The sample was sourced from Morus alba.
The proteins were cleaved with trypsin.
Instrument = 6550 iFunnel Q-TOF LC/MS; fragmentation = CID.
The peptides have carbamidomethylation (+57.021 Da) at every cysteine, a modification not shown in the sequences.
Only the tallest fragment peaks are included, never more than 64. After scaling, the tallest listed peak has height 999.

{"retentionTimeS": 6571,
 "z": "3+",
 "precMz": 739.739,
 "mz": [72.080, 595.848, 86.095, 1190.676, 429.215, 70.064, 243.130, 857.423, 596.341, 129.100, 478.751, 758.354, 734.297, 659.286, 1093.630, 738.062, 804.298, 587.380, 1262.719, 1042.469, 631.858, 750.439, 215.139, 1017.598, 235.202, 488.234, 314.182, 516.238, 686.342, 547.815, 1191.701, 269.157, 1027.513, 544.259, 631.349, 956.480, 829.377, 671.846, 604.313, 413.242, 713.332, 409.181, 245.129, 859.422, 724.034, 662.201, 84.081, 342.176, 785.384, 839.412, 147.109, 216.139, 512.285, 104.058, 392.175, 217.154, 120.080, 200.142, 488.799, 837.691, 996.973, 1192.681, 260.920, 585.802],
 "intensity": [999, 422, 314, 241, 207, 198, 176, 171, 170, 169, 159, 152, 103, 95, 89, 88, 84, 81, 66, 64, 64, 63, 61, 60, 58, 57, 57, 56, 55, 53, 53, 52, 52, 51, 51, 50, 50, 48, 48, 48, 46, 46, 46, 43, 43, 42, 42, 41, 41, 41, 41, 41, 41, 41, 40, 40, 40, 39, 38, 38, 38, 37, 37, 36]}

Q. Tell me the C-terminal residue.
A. Lysine, K.

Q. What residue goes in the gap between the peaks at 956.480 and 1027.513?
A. Gap of 71.033 observed, consistent with residue mass 71.037 for alanine (A).

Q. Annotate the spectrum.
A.
y5: 587.380
y6 +Y: 750.439
y9 +PFV: 1093.630
y10 +P: 1190.676
y10(2+): 595.848
b2 +LE: 243.130
b5 +SDV: 544.259
b6 +D: 659.286
b7 +V: 758.354
b8 +V: 857.423
b9 +V: 956.480
b10 +A: 1027.513
b8-18: 839.412
a2: 215.139
internal PF: 245.129
internal PPFVY: 604.313
imm(P): 70.064
imm(V): 72.080
imm(K-17): 84.081
imm(L/I): 86.095
imm(F): 120.080

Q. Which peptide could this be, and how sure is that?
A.
- LESDVDVVVAPPFVYLDLVK [99%]

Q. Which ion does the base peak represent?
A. The identity of the m/z 72.080 peak is imm(V): the immonium ion of valine.

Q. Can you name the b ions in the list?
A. b2, b5, b6, b7, b8, b9 and b10.

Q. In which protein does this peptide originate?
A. Triosephosphate isomerase (L484_024951, W9R6S4, Morus notabilis), residues 102 to 121.